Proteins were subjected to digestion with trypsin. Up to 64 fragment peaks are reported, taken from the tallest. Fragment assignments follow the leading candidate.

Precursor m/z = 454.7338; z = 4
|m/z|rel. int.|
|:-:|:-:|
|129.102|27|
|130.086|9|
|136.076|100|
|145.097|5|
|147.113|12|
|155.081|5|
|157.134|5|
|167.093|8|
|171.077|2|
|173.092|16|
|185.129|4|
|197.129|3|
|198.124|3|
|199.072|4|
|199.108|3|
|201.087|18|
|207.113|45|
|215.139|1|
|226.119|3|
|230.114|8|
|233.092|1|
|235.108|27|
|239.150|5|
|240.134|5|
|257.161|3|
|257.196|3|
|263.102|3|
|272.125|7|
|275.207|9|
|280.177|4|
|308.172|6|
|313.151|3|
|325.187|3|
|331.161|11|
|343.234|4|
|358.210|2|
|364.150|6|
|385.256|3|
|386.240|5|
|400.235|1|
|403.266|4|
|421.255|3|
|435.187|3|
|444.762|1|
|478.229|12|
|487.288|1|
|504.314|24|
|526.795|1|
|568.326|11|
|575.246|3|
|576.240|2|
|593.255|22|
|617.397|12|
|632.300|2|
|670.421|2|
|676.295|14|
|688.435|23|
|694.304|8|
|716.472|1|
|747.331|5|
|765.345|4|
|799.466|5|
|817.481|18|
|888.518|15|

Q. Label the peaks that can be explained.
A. 147.113 y1+ | 275.207 y2+ | 403.266 y3+ | 504.314 y4+ | 617.397 y5+ | 688.435 y6+ | 817.481 y7+ | 888.518 y8+ | 444.762 y8++ | 331.161 b3+ | 478.229 b4+ | 593.255 b5+ | 694.304 b6+ | 765.345 b7+ | 129.102 y1-H2O+ | 130.086 y1-NH3+ | 257.196 y2-H2O+ | 385.256 y3-H2O+ | 386.240 y3-NH3+ | 487.288 y4-NH3+ | 670.421 y6-H2O+ | 799.466 y7-H2O+ | 400.235 y7-H2O++ | 198.124 b2-H2O+ | 199.108 b2-NH3+ | 313.151 b3-H2O+ | 575.246 b5-H2O+ | 676.295 b6-H2O+ | 747.331 b7-H2O+ | 145.097 internal-TA-CO | 155.081 internal-TA-H2O | 157.134 internal-AL-CO | 173.092 internal-TA | 185.129 internal-AL | 197.129 internal-LT-H2O | 201.087 internal-AE | 207.113 internal-AY-CO | 215.139 internal-LT | 230.114 internal-TQ | 235.108 internal-AY | 257.161 internal-QK | 263.102 internal-DF | 272.125 internal-AEA | 358.210 internal-TQK | 364.150 internal-FDT | 435.187 internal-FDTA | 136.076 immonium Y

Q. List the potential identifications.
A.
  KSDFDTAYAEALTQKK | confident

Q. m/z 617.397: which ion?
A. That peak, m/z 617.397, is y5+: the last 5 residues (LTQKK), charge 1+.

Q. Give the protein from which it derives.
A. Cytochrome-c oxidase, cbb3-type subunit II (ccoO, A0A496JFL0, Helicobacter pylori), residues 143 to 158 (not unique: other genes encoding it, 9).

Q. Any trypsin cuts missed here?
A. The missed-cleavage count is 2, with no cut after K1 and K15.